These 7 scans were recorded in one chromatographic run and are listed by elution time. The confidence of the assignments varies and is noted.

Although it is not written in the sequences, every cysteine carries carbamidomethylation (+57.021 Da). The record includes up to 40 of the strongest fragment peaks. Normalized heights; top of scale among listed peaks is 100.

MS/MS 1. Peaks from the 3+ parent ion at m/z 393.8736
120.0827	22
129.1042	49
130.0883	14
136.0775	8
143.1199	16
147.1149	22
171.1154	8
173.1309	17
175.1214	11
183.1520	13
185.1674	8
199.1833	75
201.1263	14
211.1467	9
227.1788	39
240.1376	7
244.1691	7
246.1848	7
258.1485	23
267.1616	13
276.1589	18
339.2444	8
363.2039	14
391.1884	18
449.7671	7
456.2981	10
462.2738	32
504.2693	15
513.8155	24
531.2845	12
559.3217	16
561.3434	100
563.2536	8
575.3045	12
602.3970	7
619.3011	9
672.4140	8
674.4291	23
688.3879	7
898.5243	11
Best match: IKN[Deamidated]GFDIDEK (very likely, 90%)
Protein's organism: Brochothrix thermosphacta
Order taken from the database: I1-F5
Assigned peaks:
120.0827	22 immonium F
129.1042	49 y(1)-18
130.0883	14 y(1)-17
136.0775	8 none
143.1199	16 none
147.1149	22 y(1)
171.1154	8 none
173.1309	17 none
175.1214	11 none
183.1520	13 none
185.1674	8 none
199.1833	75 none
201.1263	14 none
211.1467	9 none
227.1788	39 none
240.1376	7 none
244.1691	7 none
246.1848	7 none
258.1485	23 y(2)-18
267.1616	13 none
276.1589	18 y(2)
339.2444	8 none
363.2039	14 none
391.1884	18 y(3)
449.7671	7 none
456.2981	10 none
462.2738	32 none
504.2693	15 y(4)
513.8155	24 none
531.2845	12 none
559.3217	16 none
561.3434	100 none
563.2536	8 none
575.3045	12 none
602.3970	7 none
619.3011	9 y(5)
672.4140	8 none
674.4291	23 none
688.3879	7 none
898.5243	11 none

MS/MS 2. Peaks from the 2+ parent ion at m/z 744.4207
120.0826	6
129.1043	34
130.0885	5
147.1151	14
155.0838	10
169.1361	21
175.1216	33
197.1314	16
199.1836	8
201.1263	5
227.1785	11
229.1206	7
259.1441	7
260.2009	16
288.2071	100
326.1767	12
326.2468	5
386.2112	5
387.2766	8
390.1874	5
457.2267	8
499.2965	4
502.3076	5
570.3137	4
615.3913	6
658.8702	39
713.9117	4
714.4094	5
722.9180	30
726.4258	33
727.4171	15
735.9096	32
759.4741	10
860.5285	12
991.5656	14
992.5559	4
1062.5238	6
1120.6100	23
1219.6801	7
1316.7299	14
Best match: [Carbamyl]-KPVEMTGESLIIK (very likely, 85%)
Order taken from the database: G7-I11
Assigned peaks:
120.0826	6 none
129.1043	34 y(1)-18
130.0885	5 y(1)-17
147.1151	14 y(1)
155.0838	10 none
169.1361	21 none
175.1216	33 none
197.1314	16 none
199.1836	8 none
201.1263	5 none
227.1785	11 none
229.1206	7 none
259.1441	7 none
260.2009	16 y(2)
288.2071	100 none
326.1767	12 internal-PVE
326.2468	5 none
386.2112	5 none
387.2766	8 none
390.1874	5 none
457.2267	8 none
499.2965	4 none
502.3076	5 none
570.3137	4 none
615.3913	6 none
658.8702	39 y(12)^2
713.9117	4 none
714.4094	5 none
722.9180	30 none
726.4258	33 none
727.4171	15 none
735.9096	32 prec-17^2
759.4741	10 y(7)
860.5285	12 y(8)
991.5656	14 y(9)
992.5559	4 none
1062.5238	6 none
1120.6100	23 y(10)
1219.6801	7 y(11)
1316.7299	14 y(12)

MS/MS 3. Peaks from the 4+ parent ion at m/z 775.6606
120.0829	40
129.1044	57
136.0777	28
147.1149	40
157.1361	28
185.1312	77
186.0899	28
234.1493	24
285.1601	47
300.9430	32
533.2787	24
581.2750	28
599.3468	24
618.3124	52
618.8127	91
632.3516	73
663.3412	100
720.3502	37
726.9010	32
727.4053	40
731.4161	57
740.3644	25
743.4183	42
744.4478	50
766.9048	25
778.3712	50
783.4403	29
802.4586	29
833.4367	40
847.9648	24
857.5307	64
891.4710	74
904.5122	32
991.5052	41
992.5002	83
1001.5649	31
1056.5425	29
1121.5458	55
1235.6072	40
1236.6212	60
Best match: KFDAAVVANADNTSELYSQAVSKLDGAVSK picked at isotope +1 (very likely, 90%)
Protein's organism: Brochothrix thermosphacta
Order taken from the database: K1-A5, N9-A10, D11-T13, Y17-V21, S22-V28
Assigned peaks:
120.0829	40 immonium F
129.1044	57 y(1)-18
136.0777	28 immonium Y
147.1149	40 y(1)
157.1361	28 none
185.1312	77 none
186.0899	28 none
234.1493	24 y(2)
285.1601	47 internal-VAN
300.9430	32 none
533.2787	24 b(5)
581.2750	28 none
599.3468	24 none
618.3124	52 none
618.8127	91 none
632.3516	73 b(6)
663.3412	100 none
720.3502	37 none
726.9010	32 y(14)^2
727.4053	40 y(14)^2 iso1
731.4161	57 b(7)
740.3644	25 none
743.4183	42 none
744.4478	50 none
766.9048	25 none
778.3712	50 none
783.4403	29 y(15)^2
802.4586	29 b(8)
833.4367	40 none
847.9648	24 y(16)^2
857.5307	64 none
891.4710	74 y(17)^2
904.5122	32 y(9)
991.5052	41 none
992.5002	83 none
1001.5649	31 none
1056.5425	29 y(20)^2
1121.5458	55 none
1235.6072	40 none
1236.6212	60 none

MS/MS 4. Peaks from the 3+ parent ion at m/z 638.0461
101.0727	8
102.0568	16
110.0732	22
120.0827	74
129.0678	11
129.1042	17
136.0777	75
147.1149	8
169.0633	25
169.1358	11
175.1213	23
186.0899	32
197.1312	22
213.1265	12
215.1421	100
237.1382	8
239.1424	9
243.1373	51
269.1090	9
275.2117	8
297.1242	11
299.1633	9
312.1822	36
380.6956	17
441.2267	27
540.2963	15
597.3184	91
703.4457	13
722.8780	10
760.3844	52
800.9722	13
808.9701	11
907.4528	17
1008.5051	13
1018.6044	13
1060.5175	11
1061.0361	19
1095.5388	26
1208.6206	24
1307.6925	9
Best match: VP[Oxidation]VPTGSLTELVTVLDKK (long shot, 25%); or VPVP[Oxidation]TGSLTELVTVLDKK (long shot, 15%)
Assigned peaks for the first candidate:
101.0727	8 none
102.0568	16 immonium E
110.0732	22 none
120.0827	74 none
129.0678	11 none
129.1042	17 y(1)-18
136.0777	75 none
147.1149	8 y(1)
169.0633	25 none
169.1358	11 none
175.1213	23 none
186.0899	32 none
197.1312	22 none
213.1265	12 b(2)
215.1421	100 none
237.1382	8 none
239.1424	9 none
243.1373	51 none
269.1090	9 none
275.2117	8 y(2)
297.1242	11 none
299.1633	9 none
312.1822	36 none
380.6956	17 none
441.2267	27 none
540.2963	15 none
597.3184	91 none
703.4457	13 y(6)
722.8780	10 none
760.3844	52 none
800.9722	13 y(15)^2
808.9701	11 none
907.4528	17 none
1008.5051	13 none
1018.6044	13 none
1060.5175	11 none
1061.0361	19 none
1095.5388	26 none
1208.6206	24 none
1307.6925	9 none

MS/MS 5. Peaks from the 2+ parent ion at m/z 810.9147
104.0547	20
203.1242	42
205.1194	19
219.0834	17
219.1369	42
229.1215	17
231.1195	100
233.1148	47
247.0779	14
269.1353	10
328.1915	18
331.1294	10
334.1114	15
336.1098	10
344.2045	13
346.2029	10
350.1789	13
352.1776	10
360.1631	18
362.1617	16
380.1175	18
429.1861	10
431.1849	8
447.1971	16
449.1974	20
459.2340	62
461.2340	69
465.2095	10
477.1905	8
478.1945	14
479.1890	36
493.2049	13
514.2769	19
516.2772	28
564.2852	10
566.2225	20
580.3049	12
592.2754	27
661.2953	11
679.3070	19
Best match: none found

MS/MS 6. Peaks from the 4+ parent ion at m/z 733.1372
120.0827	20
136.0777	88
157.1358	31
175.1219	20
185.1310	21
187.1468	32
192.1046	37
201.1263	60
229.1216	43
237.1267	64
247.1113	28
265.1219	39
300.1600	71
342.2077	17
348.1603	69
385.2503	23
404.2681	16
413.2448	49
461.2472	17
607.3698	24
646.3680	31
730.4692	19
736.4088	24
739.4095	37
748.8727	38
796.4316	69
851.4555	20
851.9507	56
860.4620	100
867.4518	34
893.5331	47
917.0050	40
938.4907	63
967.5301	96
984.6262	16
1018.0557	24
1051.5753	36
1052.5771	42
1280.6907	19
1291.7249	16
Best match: no confident match

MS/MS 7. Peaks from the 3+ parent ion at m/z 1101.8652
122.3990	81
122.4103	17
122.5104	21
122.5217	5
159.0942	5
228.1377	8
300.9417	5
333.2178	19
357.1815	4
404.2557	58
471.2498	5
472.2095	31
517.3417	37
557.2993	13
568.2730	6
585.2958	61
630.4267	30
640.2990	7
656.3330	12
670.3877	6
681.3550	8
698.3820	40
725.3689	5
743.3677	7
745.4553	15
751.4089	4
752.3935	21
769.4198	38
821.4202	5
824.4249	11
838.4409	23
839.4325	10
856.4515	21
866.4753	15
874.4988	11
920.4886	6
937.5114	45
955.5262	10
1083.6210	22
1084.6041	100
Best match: no confident match

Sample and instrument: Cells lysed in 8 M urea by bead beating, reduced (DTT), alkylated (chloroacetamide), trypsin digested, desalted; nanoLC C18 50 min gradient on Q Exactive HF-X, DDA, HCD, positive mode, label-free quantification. Experimental condition: material: bacterial cells; medium: meat simulation medium; time: exponential growth phase. Protease for the digest: trypsin. MS instrument: Q Exactive HF-X | fragmentation: HCD.